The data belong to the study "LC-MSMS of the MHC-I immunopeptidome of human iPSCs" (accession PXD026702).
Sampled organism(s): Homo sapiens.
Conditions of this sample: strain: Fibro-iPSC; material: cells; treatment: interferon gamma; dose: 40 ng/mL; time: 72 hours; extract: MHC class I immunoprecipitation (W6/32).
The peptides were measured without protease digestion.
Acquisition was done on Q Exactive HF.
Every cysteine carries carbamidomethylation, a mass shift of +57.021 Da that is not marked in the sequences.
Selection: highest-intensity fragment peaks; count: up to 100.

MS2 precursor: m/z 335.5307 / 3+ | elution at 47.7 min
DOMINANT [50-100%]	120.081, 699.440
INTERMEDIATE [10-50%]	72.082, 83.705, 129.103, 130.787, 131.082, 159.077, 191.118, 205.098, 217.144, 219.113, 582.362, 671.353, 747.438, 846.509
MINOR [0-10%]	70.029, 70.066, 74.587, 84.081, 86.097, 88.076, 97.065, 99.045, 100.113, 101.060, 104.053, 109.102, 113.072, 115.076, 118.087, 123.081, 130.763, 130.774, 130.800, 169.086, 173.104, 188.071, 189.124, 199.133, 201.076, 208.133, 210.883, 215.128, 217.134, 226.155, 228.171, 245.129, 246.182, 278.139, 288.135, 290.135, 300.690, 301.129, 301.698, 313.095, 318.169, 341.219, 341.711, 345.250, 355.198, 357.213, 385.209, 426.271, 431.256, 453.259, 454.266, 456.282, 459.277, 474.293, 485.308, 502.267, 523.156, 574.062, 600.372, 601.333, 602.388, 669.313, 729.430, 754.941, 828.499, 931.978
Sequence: SAFPKEVKV
Probability: 99%
Close rivals: none
Explained intensity: 62%
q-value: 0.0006
Protein: Brefeldin A-inhibited guanine nucleotide-exchange protein 3 (ARFGEF3, Q5TH69)
Position in protein: 2039-2047
Order not fixed by the main ion series: none
Fragment ions: y1+ = 118.087; y2+ = 246.182; y3+ = 345.250; y4+ = 474.293; y5+ = 602.388; y5++ = 301.698; y6+ = 699.440; y7+ = 846.509; y8++ = 459.277; b2+ = 159.077; y2-H2O+ = 228.171; y4-H2O+ = 456.282; y6-H2O++ = 341.219; y6-NH3++ = 341.711; y7-H2O+ = 828.499; b3-H2O+ = 288.135; a2+ = 131.082; internal-AF-CO = 191.118; internal-FP-CO = 217.134; internal-AF = 219.113; internal-PK = 226.155; internal-FP = 245.129; internal-PKE = 355.198; internal-KEV = 357.213; internal-PKEV = 454.266; internal-KEVK = 485.308; internal-FPKE = 502.267; internal-PKEVK = 582.362; immonium P = 70.066; immonium V = 72.082; immonium K-NH3 = 84.081; immonium F = 120.081